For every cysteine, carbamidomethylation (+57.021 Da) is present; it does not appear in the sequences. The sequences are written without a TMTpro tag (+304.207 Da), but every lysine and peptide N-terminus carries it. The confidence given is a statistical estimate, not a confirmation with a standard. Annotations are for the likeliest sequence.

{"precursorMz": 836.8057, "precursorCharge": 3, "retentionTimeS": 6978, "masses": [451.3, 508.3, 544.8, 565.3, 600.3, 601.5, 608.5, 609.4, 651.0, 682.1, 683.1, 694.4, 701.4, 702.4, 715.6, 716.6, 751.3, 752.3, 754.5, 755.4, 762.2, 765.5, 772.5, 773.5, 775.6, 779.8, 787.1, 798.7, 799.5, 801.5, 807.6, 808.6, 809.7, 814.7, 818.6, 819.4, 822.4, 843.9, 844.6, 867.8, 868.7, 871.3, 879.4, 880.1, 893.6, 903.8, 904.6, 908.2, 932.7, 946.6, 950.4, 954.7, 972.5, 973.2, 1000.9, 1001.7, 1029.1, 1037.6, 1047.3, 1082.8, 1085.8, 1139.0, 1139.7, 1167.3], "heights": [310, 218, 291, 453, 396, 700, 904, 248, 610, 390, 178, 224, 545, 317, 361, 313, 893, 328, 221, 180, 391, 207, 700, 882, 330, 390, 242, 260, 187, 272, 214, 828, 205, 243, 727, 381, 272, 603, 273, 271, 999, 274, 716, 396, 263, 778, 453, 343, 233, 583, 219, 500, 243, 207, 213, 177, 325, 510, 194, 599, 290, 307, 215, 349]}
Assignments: y4 (508.3), y5 (565.3), y7 (751.3), y8 (822.4), y9 (893.6), y10 (950.4), b4 (765.5), b10 2+ (715.6), b12 2+ (808.6), b13 2+ (843.9), b14 2+ (879.4), b16 2+ (972.5), b18 2+ (1082.8), b19 2+ (1139.0), y6 or b3 (694.4), y18 2+ or b15 2+ (908.2), y7 isotope (752.3)
Peptide candidates:
- LLYAPLLLVEEGAAGEGYLGR: probable
Mods: only the fixed ones; Calculated monoisotopic mass: 2507.3960 Da; Protein's organism: Homo sapiens; Observed mass: 2507.395 Da; Stretches of unproven order: L1-A4, P5-E10, G15-E16, G20-R21

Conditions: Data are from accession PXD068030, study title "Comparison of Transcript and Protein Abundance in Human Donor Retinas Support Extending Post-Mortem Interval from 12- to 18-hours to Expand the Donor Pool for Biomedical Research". The sample was prepared from Homo sapiens. Conditions of this sample: material: retina (macular punch inferior to fovea); mixed in multiplex: post-mortem interval 12 h and 18 h, 7 donors; fraction: high pH fraction 31% acetonitrile. The proteins were cleaved with trypsin. These are CID spectra acquired on Orbitrap Eclipse. Fragments were measured at unit resolution, so match them within 0.5 m/z.